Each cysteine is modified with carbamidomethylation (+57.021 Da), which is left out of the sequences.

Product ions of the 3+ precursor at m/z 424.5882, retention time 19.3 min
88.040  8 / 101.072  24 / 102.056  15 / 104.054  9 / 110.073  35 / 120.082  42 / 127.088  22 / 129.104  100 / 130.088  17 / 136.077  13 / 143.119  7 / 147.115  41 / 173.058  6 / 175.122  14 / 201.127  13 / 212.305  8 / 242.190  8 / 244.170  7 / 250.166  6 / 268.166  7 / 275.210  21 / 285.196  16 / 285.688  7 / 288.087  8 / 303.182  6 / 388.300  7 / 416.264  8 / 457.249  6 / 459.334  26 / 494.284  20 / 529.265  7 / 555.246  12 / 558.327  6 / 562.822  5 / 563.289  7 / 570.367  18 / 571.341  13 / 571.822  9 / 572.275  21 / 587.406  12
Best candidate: [Carbamyl]-LKGDDLQAIKK
Estimated probability: 80%
Precursor neutral mass: 1270.743 Da
Assignments:
88.040  8 imm D / 101.072  24 imm Q / 102.056  15 ? / 104.054  9 ? / 110.073  35 ? / 120.082  42 ? / 127.088  22 ? / 129.104  100 a1 / 130.088  17 y1-NH3 / 136.077  13 ? / 143.119  7 ? / 147.115  41 y1 / 173.058  6 internal GD / 175.122  14 ? / 201.127  13 ? / 212.305  8 ? / 242.190  8 internal IK / 244.170  7 ? / 250.166  6 ? / 268.166  7 b2-NH3 / 275.210  21 y2 / 285.196  16 b2 / 285.688  7 y5-NH3++ / 288.087  8 internal GDD / 303.182  6 ? / 388.300  7 y3 / 416.264  8 ? / 457.249  6 b4 / 459.334  26 y4 / 494.284  20 y9++ / 529.265  7 ? / 555.246  12 b5-NH3 / 558.327  6 y10++ / 562.822  5 ? / 563.289  7 ? / 570.367  18 y5-NH3 / 571.341  13 ? / 571.822  9 ? / 572.275  21 b5 / 587.406  12 ?

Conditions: Sample organism: Homo sapiens. The sample: strain: HK-2; material: cells. Enzyme: trypsin. The peptide ions were fragmented by HCD; the mass spectrometer was Q Exactive.